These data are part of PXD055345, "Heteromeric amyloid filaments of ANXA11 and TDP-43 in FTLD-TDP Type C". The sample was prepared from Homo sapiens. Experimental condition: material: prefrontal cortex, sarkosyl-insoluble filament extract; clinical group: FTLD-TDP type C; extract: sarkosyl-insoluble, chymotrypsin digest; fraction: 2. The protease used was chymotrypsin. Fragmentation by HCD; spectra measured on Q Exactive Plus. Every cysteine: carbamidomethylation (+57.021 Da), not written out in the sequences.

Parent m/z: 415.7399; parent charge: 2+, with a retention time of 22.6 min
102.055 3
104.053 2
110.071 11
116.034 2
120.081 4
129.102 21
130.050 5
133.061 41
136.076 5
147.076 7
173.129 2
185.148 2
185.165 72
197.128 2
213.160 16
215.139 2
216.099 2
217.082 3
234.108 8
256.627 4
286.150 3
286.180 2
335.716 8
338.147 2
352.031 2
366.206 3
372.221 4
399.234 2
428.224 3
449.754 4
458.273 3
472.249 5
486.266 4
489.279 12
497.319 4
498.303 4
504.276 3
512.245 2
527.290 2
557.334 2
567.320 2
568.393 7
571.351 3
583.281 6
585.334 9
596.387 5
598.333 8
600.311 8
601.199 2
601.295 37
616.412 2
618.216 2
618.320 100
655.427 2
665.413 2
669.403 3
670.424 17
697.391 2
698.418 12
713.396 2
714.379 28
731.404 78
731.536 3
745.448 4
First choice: VLERSLN
P(correct): 99%
Calculated mass: 829.4658 Da; Share of listed intensity explained: 73%; Backbone bonds with an ion: 6 of 6; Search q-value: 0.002; Protein's organism: Homo sapiens; Neutral mass: 829.465 Da; Order not shown by the fragments: none
Fragment annotation: 618.32 (y5), 731.40 (y6), 185.17 (a2), 133.06 (y1), 601.30 (y5-17), 714.38 (y6-17), 670.42 (a6), 213.16 (b2), 489.28 (y4), 698.42 (b6), 585.33 (b5), 600.31 (y5-18), 472.25 (y4-17), 486.27 (internal-LERS), 498.30 (b4), 102.06 (imm. E), 366.21 (y6^2+), 286.15 (internal-ER), 116.03 (y1-17), 399.23 (internal-LER), 713.40 (y6-18), 567.32 (b5-18)